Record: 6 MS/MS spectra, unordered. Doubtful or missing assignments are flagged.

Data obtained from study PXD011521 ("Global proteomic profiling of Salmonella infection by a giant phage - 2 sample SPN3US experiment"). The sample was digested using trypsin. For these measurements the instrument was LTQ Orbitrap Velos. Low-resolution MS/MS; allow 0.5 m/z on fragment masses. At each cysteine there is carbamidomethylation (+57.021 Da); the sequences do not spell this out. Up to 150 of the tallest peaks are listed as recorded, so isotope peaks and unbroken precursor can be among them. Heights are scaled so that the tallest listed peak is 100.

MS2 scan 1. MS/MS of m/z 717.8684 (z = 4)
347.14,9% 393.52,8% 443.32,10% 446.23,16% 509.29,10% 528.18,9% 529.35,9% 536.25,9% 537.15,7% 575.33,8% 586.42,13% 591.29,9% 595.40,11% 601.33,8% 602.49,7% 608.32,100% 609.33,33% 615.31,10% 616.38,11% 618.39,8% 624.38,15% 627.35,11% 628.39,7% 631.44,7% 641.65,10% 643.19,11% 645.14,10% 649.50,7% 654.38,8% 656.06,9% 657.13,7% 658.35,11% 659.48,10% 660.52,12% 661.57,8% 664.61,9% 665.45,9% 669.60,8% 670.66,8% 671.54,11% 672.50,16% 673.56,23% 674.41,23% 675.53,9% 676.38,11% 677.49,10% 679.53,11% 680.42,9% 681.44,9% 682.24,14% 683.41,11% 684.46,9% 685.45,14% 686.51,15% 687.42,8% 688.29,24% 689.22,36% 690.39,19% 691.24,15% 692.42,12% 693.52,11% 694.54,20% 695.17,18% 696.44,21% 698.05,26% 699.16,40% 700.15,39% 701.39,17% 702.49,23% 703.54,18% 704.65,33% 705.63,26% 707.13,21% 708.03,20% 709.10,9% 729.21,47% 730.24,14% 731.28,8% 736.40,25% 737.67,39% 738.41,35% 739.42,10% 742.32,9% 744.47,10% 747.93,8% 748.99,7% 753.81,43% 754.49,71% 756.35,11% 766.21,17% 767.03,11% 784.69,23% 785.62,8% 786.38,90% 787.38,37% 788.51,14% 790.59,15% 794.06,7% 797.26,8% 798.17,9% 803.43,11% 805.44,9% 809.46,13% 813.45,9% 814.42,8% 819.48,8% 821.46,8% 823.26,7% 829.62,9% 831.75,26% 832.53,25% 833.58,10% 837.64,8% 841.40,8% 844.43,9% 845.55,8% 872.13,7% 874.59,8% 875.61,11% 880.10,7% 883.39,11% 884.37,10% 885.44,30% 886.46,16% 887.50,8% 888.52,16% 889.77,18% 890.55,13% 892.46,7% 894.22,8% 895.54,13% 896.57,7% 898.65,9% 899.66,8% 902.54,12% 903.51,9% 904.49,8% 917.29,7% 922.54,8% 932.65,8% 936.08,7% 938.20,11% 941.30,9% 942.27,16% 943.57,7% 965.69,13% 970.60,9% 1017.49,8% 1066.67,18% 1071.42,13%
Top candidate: AQPVLVQPGQTGAM[+15.9949]TSTLWVGPEIQDK with an M+1 precursor, probability 0.70; else AQPVLVQP[+15.9949]GQTGAMTSTLWVGPEIQDK with an M+1 precursor, probability 0.20
Fragment annotation under the best match:
509.29  b5
608.32  b6
609.33  b6 13C
615.31  y5-NH3 or b13-H2O²⁺
624.38  b13²⁺
698.05  b14²⁺
729.21  y6
730.24  y6 13C
736.40  b7
737.67  y13²⁺
786.38  y7
787.38  y7 13C
885.44  y8
886.46  y8 13C
1066.67  y20²⁺

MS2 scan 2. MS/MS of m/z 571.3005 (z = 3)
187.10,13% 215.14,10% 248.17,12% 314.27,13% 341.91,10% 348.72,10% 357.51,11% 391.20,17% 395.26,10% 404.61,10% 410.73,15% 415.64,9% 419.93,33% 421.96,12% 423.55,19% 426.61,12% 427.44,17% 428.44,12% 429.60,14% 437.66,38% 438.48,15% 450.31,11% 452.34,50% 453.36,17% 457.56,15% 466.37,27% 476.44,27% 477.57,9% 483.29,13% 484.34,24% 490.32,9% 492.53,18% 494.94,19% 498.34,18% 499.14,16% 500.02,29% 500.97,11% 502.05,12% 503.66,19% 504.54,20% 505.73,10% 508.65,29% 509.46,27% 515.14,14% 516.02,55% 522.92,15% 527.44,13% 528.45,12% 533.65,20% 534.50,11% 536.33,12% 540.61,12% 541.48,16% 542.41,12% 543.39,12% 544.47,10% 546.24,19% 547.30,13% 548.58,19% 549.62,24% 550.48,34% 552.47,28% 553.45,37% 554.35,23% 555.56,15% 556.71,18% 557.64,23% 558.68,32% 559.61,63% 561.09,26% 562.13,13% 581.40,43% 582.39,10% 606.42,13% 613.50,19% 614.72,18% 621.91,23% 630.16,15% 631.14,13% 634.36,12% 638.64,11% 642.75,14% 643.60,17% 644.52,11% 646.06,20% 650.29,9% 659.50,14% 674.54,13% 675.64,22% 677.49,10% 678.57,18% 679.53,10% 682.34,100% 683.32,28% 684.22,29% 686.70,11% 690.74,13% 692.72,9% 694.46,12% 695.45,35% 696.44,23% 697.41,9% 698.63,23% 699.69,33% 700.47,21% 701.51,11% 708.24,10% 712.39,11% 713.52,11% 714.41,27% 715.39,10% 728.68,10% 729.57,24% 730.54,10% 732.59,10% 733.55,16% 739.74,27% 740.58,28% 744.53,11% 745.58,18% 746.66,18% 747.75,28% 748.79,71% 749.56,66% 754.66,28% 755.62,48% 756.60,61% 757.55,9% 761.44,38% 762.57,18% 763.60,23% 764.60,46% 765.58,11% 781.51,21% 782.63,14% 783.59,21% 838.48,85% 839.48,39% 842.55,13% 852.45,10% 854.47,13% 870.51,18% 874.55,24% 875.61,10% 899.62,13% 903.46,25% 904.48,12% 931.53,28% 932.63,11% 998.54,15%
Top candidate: none found

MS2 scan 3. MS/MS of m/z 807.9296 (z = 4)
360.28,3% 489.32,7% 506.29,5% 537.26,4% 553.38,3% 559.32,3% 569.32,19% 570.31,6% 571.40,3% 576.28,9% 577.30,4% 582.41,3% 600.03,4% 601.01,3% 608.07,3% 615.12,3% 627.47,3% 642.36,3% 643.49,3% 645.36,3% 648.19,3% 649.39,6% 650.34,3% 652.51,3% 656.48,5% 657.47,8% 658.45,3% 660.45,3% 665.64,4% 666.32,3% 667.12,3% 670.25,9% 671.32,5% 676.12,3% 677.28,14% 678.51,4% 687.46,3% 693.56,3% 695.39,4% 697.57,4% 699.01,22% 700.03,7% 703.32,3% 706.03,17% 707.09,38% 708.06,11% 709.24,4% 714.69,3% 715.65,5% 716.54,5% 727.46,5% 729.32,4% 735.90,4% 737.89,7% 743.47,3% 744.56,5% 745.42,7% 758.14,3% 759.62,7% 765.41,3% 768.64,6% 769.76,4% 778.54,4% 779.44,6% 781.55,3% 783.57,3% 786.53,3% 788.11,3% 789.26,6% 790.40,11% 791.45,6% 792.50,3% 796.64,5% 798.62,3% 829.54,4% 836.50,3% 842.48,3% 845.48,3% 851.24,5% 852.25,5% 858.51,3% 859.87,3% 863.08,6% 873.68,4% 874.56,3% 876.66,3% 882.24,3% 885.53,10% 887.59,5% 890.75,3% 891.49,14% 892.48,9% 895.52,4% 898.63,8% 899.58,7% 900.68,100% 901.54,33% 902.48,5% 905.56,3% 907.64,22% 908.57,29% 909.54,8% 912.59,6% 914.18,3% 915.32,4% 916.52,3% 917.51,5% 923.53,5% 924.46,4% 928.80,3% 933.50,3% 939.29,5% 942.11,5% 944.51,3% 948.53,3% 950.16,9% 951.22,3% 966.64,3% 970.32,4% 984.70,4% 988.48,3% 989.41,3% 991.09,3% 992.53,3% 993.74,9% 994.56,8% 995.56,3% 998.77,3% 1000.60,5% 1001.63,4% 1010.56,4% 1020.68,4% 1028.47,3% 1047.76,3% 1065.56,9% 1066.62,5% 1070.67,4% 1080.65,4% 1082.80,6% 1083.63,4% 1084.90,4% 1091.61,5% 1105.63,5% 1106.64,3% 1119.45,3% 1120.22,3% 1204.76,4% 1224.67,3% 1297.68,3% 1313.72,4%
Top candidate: LEVAGITGPVAAYSVPANIGELTLTLTSEVNK with an M+1 precursor, probability 0.15; else LEVAGITGPVAAYSVPAN[+0.9840]IGELTLTLTSEVNK, probability 0.15
Fragment annotation under the best match:
360.28  y3
489.32  y4
576.28  y5
577.30  y5 13C
677.28  y6
790.40  y7
791.45  y7 13C
891.49  y8
892.48  y8 13C
900.68  y17²⁺
950.16  y18²⁺
993.74  y19²⁺
1105.63  y10
1106.64  y10 13C

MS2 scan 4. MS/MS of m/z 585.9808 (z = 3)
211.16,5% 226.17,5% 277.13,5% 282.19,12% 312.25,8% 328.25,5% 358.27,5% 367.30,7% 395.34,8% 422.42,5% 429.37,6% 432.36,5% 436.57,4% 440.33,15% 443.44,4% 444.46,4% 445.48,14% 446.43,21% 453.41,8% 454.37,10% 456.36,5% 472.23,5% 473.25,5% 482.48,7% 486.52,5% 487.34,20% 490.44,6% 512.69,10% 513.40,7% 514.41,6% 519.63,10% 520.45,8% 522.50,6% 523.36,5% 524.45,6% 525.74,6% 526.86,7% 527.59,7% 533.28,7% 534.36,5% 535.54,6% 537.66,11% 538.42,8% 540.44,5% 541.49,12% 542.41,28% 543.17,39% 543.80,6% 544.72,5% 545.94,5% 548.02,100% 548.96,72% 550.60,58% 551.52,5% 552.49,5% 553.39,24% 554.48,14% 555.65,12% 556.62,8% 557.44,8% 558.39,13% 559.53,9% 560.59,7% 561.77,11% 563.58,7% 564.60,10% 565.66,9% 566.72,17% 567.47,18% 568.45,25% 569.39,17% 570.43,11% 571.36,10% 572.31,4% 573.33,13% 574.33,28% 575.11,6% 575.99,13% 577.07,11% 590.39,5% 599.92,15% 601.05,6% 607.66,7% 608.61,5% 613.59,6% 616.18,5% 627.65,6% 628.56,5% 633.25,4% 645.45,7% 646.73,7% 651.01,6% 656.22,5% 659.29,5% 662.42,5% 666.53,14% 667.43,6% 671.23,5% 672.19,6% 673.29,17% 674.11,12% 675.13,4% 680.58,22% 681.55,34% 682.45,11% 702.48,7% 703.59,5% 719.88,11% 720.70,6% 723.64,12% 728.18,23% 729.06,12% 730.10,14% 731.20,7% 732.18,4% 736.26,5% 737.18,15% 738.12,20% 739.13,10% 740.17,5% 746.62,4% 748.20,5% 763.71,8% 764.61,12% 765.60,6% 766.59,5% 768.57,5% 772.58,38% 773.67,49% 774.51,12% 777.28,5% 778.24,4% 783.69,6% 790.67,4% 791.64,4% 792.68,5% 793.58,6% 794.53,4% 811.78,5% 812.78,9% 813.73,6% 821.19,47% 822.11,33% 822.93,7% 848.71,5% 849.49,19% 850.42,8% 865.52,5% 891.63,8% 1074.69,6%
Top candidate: LPALFCFP[+15.9949]QILQHR, probability 0.55
Fragment annotation:
211.16  b2
282.19  b3
312.25  y2
395.34  b4
440.33  y3
454.37  y7²⁺
542.41  b5
553.39  y4
666.53  y5
667.43  y5 13C
681.55  y10²⁺
702.48  b6
738.12  y11²⁺
773.67  y12²⁺
849.49  b7
850.42  b7 13C

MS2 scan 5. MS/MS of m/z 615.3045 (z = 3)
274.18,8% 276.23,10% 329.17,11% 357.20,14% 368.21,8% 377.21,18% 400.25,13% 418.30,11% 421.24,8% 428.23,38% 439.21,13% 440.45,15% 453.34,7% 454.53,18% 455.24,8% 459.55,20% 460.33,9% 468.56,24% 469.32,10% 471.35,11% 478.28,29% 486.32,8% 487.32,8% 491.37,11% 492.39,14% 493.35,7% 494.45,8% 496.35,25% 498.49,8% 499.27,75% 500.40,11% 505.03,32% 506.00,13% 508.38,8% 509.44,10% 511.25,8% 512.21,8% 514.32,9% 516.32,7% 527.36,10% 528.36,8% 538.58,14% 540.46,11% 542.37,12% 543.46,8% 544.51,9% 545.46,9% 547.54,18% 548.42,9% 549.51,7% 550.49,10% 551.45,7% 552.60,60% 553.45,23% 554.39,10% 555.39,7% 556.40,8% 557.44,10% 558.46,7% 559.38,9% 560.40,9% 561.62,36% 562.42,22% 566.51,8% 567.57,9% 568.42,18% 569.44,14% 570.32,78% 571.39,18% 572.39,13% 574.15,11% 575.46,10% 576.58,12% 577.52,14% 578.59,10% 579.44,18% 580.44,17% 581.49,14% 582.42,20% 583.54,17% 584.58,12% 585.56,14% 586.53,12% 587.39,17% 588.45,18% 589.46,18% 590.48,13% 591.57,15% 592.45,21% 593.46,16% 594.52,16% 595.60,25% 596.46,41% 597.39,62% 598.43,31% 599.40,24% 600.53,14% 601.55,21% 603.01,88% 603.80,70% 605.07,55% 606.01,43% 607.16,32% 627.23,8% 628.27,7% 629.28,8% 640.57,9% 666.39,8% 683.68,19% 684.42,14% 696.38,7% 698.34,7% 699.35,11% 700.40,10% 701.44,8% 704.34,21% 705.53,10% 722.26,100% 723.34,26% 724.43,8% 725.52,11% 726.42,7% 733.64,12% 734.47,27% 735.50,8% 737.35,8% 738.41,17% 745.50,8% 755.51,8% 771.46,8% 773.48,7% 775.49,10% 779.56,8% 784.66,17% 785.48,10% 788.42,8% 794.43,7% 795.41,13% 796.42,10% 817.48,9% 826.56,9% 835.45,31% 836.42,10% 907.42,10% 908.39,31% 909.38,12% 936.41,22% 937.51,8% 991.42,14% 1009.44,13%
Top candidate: SDIHN[+0.9840]AVGITLDETTTR, probability 0.95
Fragment annotation:
276.23  y2
377.21  y3
453.34  b4
478.28  y4
505.03  b10²⁺
561.62  b11²⁺
696.38  y13²⁺
722.26  y6
723.34  y6 13C
734.47  b14²⁺
738.41  b7
795.41  b8
835.45  y7 or b16²⁺
908.39  b9
909.38  b9 13C
936.41  y8
937.51  y8 13C
1009.44  b10

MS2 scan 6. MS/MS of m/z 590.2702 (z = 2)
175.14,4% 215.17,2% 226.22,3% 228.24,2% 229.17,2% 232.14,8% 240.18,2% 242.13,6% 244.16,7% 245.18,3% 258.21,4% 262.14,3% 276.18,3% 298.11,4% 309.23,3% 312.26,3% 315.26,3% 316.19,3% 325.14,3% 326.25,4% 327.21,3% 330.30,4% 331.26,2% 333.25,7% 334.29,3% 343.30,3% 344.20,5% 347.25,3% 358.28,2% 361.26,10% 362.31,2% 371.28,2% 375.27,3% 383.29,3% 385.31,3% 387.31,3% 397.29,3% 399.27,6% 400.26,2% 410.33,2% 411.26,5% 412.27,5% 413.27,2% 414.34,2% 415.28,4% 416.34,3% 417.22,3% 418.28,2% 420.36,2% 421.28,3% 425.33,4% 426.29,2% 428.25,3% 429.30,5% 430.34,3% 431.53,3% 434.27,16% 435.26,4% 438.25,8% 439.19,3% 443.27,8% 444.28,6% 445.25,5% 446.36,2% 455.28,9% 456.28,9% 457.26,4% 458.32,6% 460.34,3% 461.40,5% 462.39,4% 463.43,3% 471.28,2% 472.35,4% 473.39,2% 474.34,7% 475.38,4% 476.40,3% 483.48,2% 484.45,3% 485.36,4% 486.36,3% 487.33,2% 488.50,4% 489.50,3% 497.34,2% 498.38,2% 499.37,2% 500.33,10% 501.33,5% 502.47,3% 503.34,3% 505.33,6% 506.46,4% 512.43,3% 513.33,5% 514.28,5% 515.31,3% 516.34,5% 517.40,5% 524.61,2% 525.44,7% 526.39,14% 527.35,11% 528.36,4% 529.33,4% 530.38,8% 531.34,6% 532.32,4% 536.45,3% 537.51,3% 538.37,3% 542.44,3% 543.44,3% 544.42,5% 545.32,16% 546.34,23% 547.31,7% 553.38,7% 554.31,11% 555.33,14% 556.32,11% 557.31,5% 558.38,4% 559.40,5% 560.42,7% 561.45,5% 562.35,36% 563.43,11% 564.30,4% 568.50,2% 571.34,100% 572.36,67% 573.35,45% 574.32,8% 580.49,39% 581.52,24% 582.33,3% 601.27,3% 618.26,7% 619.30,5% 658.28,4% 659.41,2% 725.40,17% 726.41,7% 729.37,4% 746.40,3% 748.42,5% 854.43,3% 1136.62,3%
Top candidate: [+26.0157]-QGNEYGATTGR, probability 0.80
Fragment annotation:
175.14  y1
215.17  y2-NH3
232.14  y2
309.23  b3-NH3
315.26  y3-H2O
326.25  b3
333.25  y3
434.27  y4
435.26  y4 13C
438.25  b4-NH3
439.19  b4-NH3 13C
455.28  b4
505.33  y5
545.32  y6-NH3
562.35  y6
563.43  y6 13C
601.27  b5-NH3
618.26  b5
658.28  b6-NH3
725.40  y7
726.41  y7 13C
729.37  b7-NH3
746.40  b7
854.43  y8